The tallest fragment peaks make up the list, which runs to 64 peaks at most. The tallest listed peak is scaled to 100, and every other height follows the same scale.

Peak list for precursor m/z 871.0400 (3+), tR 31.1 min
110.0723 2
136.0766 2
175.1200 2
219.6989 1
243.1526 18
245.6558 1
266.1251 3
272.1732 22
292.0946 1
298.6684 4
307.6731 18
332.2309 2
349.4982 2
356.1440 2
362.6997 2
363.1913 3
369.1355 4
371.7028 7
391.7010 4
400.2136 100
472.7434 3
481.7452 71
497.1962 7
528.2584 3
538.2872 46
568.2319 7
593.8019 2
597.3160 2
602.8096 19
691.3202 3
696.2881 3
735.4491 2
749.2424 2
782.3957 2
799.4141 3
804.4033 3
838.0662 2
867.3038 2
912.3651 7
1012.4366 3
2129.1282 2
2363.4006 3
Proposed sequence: AAGDSVC(+57.02)QDVN(+0.98)EC(+57.02)ELYGQEGRPR, probability 0.40; AAGDSVC(+57.02)Q(+0.98)DVNEC(+57.02)ELYGQEGRPR, probability 0.25; AAGDSVC(+57.02)QDVNEC(+57.02)ELYGQEGRPR with an M+1 precursor, probability 0.25
Source protein: Fibulin-7 (FBLN7, Q53RD9)
Species: Homo sapiens
Measured neutral mass: 2610.098 Da
Labelled peaks (first sequence): 136.0766 Y immonium | 175.1200 y1 | 243.1526 y4^2 | 272.1732 y2 | 298.6684 y5-H2O^2 | 307.6731 y5^2 | 362.6997 y6-H2O^2 | 363.1913 y6-NH3^2 | 371.7028 y6^2 | 391.7010 y7-NH3^2 | 400.2136 y7^2 | 472.7434 y8-H2O^2 | 481.7452 y8^2 | 538.2872 y9^2 | 593.8019 y10-H2O^2 | 597.3160 y5-NH3 | 602.8096 y10^2 | 782.3957 y7-NH3 | 799.4141 y7

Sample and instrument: Taxonomy: Homo sapiens. The technique used to fragment the peptides was HCD.